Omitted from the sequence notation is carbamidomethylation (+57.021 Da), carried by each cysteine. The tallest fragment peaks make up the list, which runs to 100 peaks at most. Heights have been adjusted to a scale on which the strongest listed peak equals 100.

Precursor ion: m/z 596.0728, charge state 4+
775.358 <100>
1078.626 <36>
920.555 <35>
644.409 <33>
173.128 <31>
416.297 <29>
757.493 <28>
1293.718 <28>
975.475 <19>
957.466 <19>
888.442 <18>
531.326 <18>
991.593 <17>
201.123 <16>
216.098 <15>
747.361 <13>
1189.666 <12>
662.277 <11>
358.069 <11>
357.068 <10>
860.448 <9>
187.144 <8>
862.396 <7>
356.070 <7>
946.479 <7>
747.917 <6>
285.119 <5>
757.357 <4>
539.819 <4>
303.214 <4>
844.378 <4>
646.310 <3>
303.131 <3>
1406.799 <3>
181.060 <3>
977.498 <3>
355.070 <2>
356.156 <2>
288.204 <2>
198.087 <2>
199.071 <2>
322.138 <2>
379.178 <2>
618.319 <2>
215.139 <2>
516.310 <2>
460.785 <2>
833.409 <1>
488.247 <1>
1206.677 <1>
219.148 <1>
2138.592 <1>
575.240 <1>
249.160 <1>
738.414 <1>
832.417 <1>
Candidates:
  LSDRSSEISLSQSAYIIDLRK [99%]
Calculated mass: 2380.2598 Da
Precursor mass error: +1.0 ppm
Bond coverage: 15 of 20
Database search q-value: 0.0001
Organism: Nitrososphaera viennensis
Precursor neutral mass: 2380.262 Da
Order taken from the database: L1-S2, D3-S6, R20-K21
Fragment assignments:
- b7, 775.358
- y9, 1078.626
- y7, 920.555
- y5, 644.409
- a2, 173.128
- y3, 416.297
- y6, 757.493
- y11, 1293.718
- b9, 975.475
- b9-H2O, 957.466
- b8, 888.442
- y4, 531.326
- y8, 991.593
- b2, 201.123
- internal-SQ, 216.098
- a7, 747.361
- y10-NH3, 1189.666
- a8, 860.448
- internal-SQS-H2O, 285.119
- y9^2, 539.819
- y2, 303.214
- b6, 646.310
- internal-SQS, 303.131
- y12, 1406.799
- internal-SQ-H2O, 198.087
- internal-SAY, 322.138
- b7-H2O^2, 379.178
- a6, 618.319
- y7^2, 460.785
- y10, 1206.677
- y13-H2O^2, 738.414

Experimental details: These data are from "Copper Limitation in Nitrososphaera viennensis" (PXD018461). Taxonomy: Nitrososphaera viennensis EN76. Experimental condition: strain: EN76; material: cells; treatment: copper limitation (TETA chelator); time: 13 days; extract: TRIzol protein extract. Proteolysis was carried out with trypsin. MS used: Q Exactive Plus. Note that fragments of known charge are reported as if singly charged.